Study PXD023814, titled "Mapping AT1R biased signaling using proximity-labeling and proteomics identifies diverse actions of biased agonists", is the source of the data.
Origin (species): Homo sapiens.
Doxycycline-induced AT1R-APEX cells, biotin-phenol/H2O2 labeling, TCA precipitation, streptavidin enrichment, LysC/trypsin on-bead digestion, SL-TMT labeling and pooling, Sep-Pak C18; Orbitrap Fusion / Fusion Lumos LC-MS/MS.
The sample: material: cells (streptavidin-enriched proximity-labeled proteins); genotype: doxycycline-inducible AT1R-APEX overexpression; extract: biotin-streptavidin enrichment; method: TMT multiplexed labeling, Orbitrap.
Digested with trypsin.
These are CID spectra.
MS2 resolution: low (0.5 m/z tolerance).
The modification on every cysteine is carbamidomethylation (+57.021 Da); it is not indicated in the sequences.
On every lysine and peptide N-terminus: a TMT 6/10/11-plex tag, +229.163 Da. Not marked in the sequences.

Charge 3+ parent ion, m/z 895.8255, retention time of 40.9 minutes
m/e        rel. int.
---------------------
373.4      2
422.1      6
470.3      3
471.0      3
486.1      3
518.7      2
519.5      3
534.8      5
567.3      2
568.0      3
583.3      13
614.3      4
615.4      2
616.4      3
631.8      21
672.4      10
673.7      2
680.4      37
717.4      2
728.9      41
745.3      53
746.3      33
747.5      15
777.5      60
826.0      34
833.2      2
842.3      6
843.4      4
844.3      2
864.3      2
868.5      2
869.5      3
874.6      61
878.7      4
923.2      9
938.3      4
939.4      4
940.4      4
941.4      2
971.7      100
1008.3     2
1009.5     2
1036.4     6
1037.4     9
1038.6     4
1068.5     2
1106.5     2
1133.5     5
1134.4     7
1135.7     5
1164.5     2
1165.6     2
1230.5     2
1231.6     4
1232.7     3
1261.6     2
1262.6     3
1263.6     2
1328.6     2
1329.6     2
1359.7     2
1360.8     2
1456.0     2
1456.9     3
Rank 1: QQQMPPPPPPPPPPPPAGGTGGK - firm
Chemical formula: C117[13C]8H195N29[15N]2O32S
Calculated mass: 2684.4514 Da
Precursor mass error: +1.2 ppm
Matched intensity: 29%
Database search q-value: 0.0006
From protein: Insulin receptor substrate 4 (IRS4, O14654)
Taxon: Homo sapiens
Order not fixed by the main ion series: Q1-Q2, P13-K23
Annotation: 1164.5 y11 | 583.3 y11++ | 1261.6 y12 | 631.8 y12++ | 680.4 y13++ | 486.1 b2 | 614.3 b3 | 745.3 b4 | 842.3 b5 | 1133.5 b8 | 1230.5 b9 | 746.3 b4 13C | 843.4 b5 13C